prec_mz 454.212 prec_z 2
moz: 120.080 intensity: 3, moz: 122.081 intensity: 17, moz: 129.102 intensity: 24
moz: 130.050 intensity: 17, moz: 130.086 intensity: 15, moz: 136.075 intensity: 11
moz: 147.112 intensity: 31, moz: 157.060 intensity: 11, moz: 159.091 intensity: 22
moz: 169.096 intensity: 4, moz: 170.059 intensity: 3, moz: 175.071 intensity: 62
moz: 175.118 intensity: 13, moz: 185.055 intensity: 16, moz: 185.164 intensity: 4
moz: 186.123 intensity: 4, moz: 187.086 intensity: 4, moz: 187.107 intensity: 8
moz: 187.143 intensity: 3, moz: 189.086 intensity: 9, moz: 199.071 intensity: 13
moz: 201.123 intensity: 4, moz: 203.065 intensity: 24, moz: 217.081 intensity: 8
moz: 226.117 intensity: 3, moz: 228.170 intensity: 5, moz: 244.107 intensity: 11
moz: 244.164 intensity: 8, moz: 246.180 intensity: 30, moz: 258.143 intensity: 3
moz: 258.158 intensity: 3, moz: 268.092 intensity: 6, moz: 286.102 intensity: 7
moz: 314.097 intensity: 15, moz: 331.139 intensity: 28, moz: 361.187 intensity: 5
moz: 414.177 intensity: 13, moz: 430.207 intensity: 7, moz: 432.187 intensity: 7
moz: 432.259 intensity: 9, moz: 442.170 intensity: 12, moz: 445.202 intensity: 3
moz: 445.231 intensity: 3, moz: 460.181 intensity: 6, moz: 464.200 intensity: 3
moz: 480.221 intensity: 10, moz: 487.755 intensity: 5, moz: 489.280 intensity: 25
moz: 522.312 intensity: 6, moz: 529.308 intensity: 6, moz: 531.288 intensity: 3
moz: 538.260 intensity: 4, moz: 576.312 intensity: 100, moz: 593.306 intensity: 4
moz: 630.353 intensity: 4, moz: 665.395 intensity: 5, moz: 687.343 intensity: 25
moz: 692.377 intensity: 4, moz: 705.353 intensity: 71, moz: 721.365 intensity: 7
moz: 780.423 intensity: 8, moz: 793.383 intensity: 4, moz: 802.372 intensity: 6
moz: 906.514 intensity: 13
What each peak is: y(1) +K 147.112 | y(2) +V 246.180 | y(3) +W 432.259 | y(4) +G 489.280 | y(5) +S 576.312 | y(6) +E 705.353 | b(2) +DS 203.065 | y(1)-H2O 129.102 | y(1)-NH3 130.086 | y(2)-H2O 228.170 | y(6)-H2O 687.343 | b(2)-H2O 185.055 | b(3)-H2O 314.097 | a(2) 175.071 | precursor-H2O 2+ 445.202 | int(SE-CO) 189.086 | int(SE-H2O) 199.071 | int(SE) 217.081 | int(GW) 244.107 | int(SGW) 331.139 | int(SGWV) 430.207 | int(ESGW) 460.181 | imm(W) 159.091
Leading candidate: DSESGWVK
Confidence: almost certain
PTMs: none | Elemental formula: C39H58N10O15 | Theoretical neutral mass: 906.4083 Da | Bonds covered: 6 of 7 | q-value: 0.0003 | Order not fixed by the main ion series: D1-S2

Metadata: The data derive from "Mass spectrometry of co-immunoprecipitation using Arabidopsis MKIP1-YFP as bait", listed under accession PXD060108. In terms of species, the sample is from Arabidopsis thaliana. Experimental condition: strain: Col-0; extract: anti-YFP co-immunoprecipitate. Proteins were subjected to digestion with trypsin. Recorded on Q Exactive. Fragments with a clear isotope pattern were recalculated as singly charged ions.